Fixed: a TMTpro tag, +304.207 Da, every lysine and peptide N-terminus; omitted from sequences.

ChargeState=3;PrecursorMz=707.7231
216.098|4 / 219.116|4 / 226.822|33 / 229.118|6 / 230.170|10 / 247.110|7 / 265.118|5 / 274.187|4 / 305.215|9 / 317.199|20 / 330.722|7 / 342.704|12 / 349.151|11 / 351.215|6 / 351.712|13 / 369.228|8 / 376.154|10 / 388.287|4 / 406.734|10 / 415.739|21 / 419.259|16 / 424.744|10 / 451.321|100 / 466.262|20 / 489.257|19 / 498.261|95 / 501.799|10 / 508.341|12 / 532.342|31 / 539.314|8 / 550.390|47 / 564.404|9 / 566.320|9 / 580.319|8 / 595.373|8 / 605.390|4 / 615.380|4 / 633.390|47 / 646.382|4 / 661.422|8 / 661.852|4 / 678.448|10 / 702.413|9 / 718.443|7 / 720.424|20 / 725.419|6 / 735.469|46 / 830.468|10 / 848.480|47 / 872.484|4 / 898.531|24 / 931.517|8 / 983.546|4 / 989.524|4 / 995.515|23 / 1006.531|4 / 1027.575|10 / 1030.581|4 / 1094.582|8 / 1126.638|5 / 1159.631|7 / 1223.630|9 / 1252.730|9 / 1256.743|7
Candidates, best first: {"NLTSQM[+15.9949]VEYGQVK": "99%"}
Modifications: oxidation on M6
Elemental formula: C80[13C]14H155N19[15N]4O29S
Precursor mass error: +2.0 ppm
Explained intensity: 58%
Bonds covered: 12 of 12
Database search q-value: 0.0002
Stretches of unproven order: none
Peak annotations:
- internal SQ, 216.098
- internal M[+15.9949]V-28, 219.116
- internal VE, 229.118
- internal M[+15.9949]V, 247.110
- intact tag, 305.215
- internal YGQ, 349.151
- internal M[+15.9949]VE, 376.154
- b(1), 419.259
- y(1), 451.321
- b(2), 532.342
- y(2), 550.390
- a(3), 605.390
- b(3)-18, 615.380
- b(3), 633.390
- y(3)-17, 661.422
- y(3), 678.448
- b(4)-18, 702.413
- y(4)-17, 718.443
- b(4), 720.424
- y(4), 735.469
- b(5)-18, 830.468
- b(5), 848.480
- y(5), 898.531
- b(6)-64, 931.517
- b(6), 995.515
- y(6), 1027.575
- b(7)-64, 1030.581
- b(7), 1094.582
- y(7), 1126.638
- b(8)-64, 1159.631
- b(8), 1223.630

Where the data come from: The protein sample was treated with trypsin for digestion. Acquisition was done on Orbitrap Fusion Lumos.